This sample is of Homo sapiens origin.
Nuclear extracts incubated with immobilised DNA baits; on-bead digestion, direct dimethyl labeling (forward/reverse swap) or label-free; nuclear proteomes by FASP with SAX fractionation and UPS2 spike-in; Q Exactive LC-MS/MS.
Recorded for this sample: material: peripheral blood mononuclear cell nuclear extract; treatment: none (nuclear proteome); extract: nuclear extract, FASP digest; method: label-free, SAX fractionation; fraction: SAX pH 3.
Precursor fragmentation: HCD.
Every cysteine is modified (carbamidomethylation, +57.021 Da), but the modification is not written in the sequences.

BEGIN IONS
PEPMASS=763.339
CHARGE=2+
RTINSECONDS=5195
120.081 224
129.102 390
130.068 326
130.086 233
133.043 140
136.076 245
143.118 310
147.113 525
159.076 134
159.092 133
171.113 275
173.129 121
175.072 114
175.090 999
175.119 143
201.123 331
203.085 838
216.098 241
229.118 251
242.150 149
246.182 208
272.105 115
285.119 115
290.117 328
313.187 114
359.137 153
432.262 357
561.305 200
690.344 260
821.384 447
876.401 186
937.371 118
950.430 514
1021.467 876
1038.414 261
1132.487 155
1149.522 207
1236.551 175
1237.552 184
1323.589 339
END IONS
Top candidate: MASSQAEMEEWVK
Probability correct: 99%
Chemical formula: C64H100N16O23S2
Cleavages seen: 11 of 12
Source protein: Rho GTPase-activating protein 25 (ARHGAP25, P42331)
Position in protein: 132-144
Taxon: Homo sapiens
Neutral mass: 1524.663 Da
Peak assignments: 129.102 -> y1-18, 130.086 -> y1-17, 147.113 -> y1, 159.076 -> internal-AS, 159.092 -> imm(W), 175.072 -> internal-SS, 175.090 -> a2, 203.085 -> b2, 216.098 -> internal-SQ, 246.182 -> y2, 272.105 -> b3-18, 290.117 -> b3, 359.137 -> b4-18, 432.262 -> y3, 561.305 -> y4, 690.344 -> y5, 821.384 -> y6, 950.430 -> y7, 1021.467 -> y8, 1132.487 -> y9-17, 1149.522 -> y9, 1236.551 -> y10, 1237.552 -> y10 isotope, 1323.589 -> y11